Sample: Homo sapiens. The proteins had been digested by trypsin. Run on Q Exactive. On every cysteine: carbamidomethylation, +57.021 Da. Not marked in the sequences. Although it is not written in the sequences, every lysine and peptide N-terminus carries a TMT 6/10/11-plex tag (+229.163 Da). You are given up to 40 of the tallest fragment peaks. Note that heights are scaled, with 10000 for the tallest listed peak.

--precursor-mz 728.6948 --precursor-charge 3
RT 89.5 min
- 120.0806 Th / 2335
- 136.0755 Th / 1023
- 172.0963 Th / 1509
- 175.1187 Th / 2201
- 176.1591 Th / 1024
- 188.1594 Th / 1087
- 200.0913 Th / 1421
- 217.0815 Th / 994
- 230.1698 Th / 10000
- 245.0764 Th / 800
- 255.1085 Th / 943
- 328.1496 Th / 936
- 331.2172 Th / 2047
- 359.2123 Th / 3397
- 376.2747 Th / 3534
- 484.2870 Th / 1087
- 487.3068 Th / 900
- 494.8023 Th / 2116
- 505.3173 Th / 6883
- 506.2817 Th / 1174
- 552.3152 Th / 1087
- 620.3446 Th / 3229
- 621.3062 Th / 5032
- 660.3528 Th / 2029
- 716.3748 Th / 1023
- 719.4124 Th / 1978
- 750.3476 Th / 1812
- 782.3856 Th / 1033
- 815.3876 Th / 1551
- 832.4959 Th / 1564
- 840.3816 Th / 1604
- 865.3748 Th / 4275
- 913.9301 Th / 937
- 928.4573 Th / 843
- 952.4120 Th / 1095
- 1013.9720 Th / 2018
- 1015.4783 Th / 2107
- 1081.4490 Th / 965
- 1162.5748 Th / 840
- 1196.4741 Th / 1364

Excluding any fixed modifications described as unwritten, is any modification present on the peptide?
Yes - deamidation on N12.

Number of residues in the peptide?
The peptide is 14 residues long.

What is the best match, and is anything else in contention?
{"EFDEDSEDRLVN[Deamidated]EK": "99%"}

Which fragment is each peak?
y1 376.2747, y2 505.3173, y3 620.3446, y4 719.4124, y5 832.4959, y6 2+ 494.8023, y7 2+ 552.3152, y9 2+ 660.3528, y11 2+ 782.3856, b1 359.2123, b2 506.2817, b3 621.3062, b4 750.3476, b5 865.3748, b6 952.4120, b7 1081.4490, b8 1196.4741, b12 2+ 840.3816, y2-H2O 487.3068, a1 331.2172, internal SE 217.0815, internal DE 245.0764, internal DRLV 484.2870, imm(F) 120.0806, intact tag 230.1698

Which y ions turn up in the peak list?
y1, y2, y3, y4, y5, y6, y7, y9 and y11.

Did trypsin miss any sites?
missed=1; after R9.

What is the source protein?
Septin-9 (SEPTIN9, Q9UHD8), residues 477 to 490.